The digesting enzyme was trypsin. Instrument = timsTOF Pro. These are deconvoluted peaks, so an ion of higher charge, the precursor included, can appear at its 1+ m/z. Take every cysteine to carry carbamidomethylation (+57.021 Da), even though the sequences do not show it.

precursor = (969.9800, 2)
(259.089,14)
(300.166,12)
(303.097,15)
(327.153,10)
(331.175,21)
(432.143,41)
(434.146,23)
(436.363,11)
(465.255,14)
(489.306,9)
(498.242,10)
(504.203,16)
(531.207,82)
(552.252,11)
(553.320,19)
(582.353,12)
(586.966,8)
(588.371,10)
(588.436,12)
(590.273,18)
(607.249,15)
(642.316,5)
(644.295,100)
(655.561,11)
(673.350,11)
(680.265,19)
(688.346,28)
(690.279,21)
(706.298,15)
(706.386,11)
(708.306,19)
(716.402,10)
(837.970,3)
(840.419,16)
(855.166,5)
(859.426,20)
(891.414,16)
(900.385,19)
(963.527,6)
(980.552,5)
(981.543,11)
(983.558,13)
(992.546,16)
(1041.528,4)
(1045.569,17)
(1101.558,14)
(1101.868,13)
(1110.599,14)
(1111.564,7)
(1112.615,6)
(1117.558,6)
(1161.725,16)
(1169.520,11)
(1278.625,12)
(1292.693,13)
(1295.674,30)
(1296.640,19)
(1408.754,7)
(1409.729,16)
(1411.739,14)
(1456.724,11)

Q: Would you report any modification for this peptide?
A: Yes. To report: acetylation on the N-terminus.

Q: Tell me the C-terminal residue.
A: Residue: lysine (K).

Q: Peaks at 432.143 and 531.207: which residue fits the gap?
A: Taking the difference yields 99.064, in agreement with valine (V), residue mass 99.068.

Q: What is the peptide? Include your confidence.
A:
* [Acetyl]-MEEVIWEQYTVTLQK (prob. 99%)

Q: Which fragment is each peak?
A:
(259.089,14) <n/a>
(300.166,12) <n/a>
(303.097,15) <b2>
(327.153,10) <n/a>
(331.175,21) <n/a>
(432.143,41) <b3>
(434.146,23) <n/a>
(436.363,11) <n/a>
(465.255,14) <n/a>
(489.306,9) <y4>
(498.242,10) <n/a>
(504.203,16) <n/a>
(531.207,82) <b4>
(552.252,11) <n/a>
(553.320,19) <n/a>
(582.353,12) <n/a>
(586.966,8) <n/a>
(588.371,10) <y5>
(588.436,12) <n/a>
(590.273,18) <n/a>
(607.249,15) <int. WEQY>
(642.316,5) <n/a>
(644.295,100) <b5>
(655.561,11) <n/a>
(673.350,11) <n/a>
(680.265,19) <n/a>
(688.346,28) <n/a>
(690.279,21) <n/a>
(706.298,15) <n/a>
(706.386,11) <n/a>
(708.306,19) <n/a>
(716.402,10) <n/a>
(837.970,3) <n/a>
(840.419,16) <n/a>
(855.166,5) <n/a>
(859.426,20) <n/a>
(891.414,16) <n/a>
(900.385,19) <n/a>
(963.527,6) <y8-NH3>
(980.552,5) <y8>
(981.543,11) <n/a>
(983.558,13) <n/a>
(992.546,16) <n/a>
(1041.528,4) <n/a>
(1045.569,17) <n/a>
(1101.558,14) <n/a>
(1101.868,13) <n/a>
(1110.599,14) <n/a>
(1111.564,7) <n/a>
(1112.615,6) <n/a>
(1117.558,6) <n/a>
(1161.725,16) <n/a>
(1169.520,11) <n/a>
(1278.625,12) <y10-NH3>
(1292.693,13) <n/a>
(1295.674,30) <y10>
(1296.640,19) <n/a>
(1408.754,7) <y11>
(1409.729,16) <n/a>
(1411.739,14) <n/a>
(1456.724,11) <n/a>